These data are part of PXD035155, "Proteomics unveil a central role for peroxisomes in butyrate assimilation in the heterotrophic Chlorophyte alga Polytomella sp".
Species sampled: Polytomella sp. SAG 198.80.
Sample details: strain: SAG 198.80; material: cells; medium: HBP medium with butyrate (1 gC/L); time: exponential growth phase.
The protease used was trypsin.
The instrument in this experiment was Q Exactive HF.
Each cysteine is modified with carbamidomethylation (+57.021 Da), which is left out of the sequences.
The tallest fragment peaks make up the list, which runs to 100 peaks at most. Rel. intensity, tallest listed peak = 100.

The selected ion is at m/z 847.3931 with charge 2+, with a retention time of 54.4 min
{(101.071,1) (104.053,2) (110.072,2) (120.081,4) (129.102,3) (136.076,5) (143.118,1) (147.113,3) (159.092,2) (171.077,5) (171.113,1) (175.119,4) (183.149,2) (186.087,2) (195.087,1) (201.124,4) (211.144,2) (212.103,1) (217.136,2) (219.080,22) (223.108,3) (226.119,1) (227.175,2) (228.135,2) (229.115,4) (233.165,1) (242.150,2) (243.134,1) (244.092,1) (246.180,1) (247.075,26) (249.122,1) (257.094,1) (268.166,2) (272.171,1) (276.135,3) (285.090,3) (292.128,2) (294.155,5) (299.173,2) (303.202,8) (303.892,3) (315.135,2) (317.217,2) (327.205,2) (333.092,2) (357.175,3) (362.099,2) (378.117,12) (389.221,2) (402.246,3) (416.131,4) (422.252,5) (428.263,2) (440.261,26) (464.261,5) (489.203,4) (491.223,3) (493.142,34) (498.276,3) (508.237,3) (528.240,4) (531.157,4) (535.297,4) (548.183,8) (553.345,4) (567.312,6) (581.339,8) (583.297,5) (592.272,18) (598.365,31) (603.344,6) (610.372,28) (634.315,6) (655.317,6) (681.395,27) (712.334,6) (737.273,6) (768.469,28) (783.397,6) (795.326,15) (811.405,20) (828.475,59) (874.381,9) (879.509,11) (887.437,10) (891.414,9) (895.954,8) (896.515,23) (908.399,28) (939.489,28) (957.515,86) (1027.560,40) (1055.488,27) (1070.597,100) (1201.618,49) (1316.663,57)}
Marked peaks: 104.053 (imm. M); 110.072 (imm. H); 120.081 (imm. F); 129.102 (y1-H2O); 143.118 (int. GL-CO); 147.113 (y1); 171.113 (int. GL); 195.087 (int. HG); 219.080 (a2); 242.150 (int. AGL); 243.134 (int. LE); 246.180 (y2); 247.075 (b2); 276.135 (int. FAG); 294.155 (int. HGV); 303.202 (y3); 378.117 (b3); 389.221 (int. FAGL); 422.252 (y4-H2O); 440.261 (y4); 489.203 (int. DMLE); 493.142 (b4); 553.345 (y5); 610.372 (y6); 737.273 (b6); 828.475 (y8); 957.515 (y9); 1070.597 (y10); 1316.663 (y12)
Call: DMMDMLEFAGLHGVK
Probability: 0.99
Runners-up: none
Precursor error: +2.5 ppm | Explained intensity: 48% | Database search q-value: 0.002 | From protein: Enoyl reductase (ER) domain-containing protein (PPAR00522_LOCUS15430, A0A7S0VAU5) | Position in protein: 375-389